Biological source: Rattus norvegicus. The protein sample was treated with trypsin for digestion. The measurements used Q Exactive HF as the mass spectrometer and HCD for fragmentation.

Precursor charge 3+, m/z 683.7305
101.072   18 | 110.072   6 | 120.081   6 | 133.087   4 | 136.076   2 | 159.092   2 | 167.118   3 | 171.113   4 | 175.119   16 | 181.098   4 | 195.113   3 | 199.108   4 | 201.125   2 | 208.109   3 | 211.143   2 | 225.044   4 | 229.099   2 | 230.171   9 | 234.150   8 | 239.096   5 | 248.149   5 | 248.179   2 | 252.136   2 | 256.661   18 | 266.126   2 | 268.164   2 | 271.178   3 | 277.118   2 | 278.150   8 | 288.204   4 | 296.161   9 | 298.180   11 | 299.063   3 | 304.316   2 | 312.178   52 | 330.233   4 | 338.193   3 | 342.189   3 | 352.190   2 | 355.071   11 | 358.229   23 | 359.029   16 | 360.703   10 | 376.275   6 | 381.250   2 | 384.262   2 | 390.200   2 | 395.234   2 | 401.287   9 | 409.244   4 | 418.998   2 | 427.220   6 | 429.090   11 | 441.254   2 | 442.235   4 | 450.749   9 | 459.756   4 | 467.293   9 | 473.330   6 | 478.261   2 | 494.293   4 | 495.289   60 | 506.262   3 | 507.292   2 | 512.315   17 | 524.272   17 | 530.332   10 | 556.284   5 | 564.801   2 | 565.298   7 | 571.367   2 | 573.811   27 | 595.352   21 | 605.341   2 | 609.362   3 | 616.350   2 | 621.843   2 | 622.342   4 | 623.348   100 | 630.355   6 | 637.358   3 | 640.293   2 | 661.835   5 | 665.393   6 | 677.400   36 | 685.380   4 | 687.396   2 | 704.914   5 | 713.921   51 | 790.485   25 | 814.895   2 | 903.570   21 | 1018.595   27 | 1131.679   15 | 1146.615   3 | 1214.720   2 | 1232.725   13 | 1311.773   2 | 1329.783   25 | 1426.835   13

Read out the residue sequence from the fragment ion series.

At charge 3+, a precursor m/z of 683.7305 gives a neutral mass of 2048.170 Da.

y series | from C-terminus | start H2O + H+ (19.018):
y1 175.119: +156.101 = R
y2 288.204: +113.085 = L/I
y3 401.287: +113.083 = L/I
y4 530.332: +129.045 = E
y5 677.400: +147.068 = F
y6 790.485: +113.085 = L/I
y7 903.570: +113.085 = L/I
y8 1018.595: +115.025 = D
y9 1131.679: +113.084 = L/I
y10 1232.725: +101.046 = T
y11 1329.783: +97.058 = P
y12 1426.835: +97.052 = P
Intact peptide (MH+) less the final y ion: 622.34 = an unread stretch

b series, read from the N-terminus, starting from a proton (1.007):
b1 358.229: +357.222 = Q with the terminal +229.16
b2 495.289: +137.060 = H
b3 623.348: +128.059 = Q
b ion 1146.615: +523.267 = an unread stretch

Matched peptide: [+229.1629]-QHQPPTLDLLFELLR. Calculated mass: 2048.162 Da. These steps cannot tell L from I.

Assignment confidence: 0.99
Labelled peaks: Q immonium (101.072), H immonium (110.072), F immonium (120.081), int PP-CO (167.118), int PT-CO (171.113), y1 (175.119), int PT-H2O (181.098), int PP (195.113), int PT (199.108), cleaved tag (230.171), b2²⁺ (248.149), y4-H2O²⁺ (256.661), int HQ (266.126), y2-NH3 (271.178), int FE (277.118), int PPT-H2O (278.150), y2 (288.204), int PPT (296.161), b3²⁺ (312.178), a1 (330.233), b4-NH3²⁺ (352.190), b1 (358.229), b4²⁺ (360.703), y3-NH3 (384.262), int LFE (390.200), y3 (401.287), int PPTL (409.244), int PTLD (427.220), b6-H2O²⁺ (450.749), b6²⁺ (459.756), a2 (467.293), b2-NH3 (478.261), b2 (495.289), b7-H2O²⁺ (507.292), int PPTLD (524.272), y4 (530.332), b8-H2O²⁺ (564.801), b8-NH3²⁺ (565.298), b8²⁺ (573.811), a3 (595.352), b3-H2O (605.341), b9-NH3²⁺ (621.843), b3 (623.348), b9²⁺ (630.355), int PPTLDL (637.358), y11²⁺ (665.393), y5 (677.400), y12-H2O²⁺ (704.914), y12²⁺ (713.921), y6 (790.485), y7 (903.570), y8 (1018.595), y9 (1131.679), b8 (1146.615), y10-H2O (1214.720), y10 (1232.725), y11-H2O (1311.773), y11 (1329.783), y12 (1426.835)